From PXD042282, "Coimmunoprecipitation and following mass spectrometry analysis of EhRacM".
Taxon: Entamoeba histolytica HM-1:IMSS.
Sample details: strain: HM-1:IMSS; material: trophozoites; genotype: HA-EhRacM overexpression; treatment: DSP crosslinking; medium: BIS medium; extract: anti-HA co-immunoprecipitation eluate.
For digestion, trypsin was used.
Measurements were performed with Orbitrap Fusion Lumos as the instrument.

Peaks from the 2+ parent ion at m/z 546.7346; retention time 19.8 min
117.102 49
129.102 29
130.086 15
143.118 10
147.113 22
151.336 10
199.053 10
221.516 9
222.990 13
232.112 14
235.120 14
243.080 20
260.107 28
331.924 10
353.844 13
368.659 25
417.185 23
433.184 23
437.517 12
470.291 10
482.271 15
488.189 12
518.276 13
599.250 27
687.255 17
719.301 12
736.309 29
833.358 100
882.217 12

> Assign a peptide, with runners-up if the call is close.
VC[+57.0215]PHYC[+57.0215]EK (0.99)

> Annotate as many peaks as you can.
147.113 -> y1, 599.250 -> y4, 736.309 -> y5, 368.659 -> y5(2+), 833.358 -> y6, 417.185 -> y6(2+), 260.107 -> b2, 129.102 -> y1-18, 130.086 -> y1-17, 232.112 -> a2, 235.120 -> int PH, 687.255 -> int PHYC[+57.0215]E

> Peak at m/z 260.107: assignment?
The ion b2 accounts for m/z 260.107: the first 2 residues (VC), charge 1+.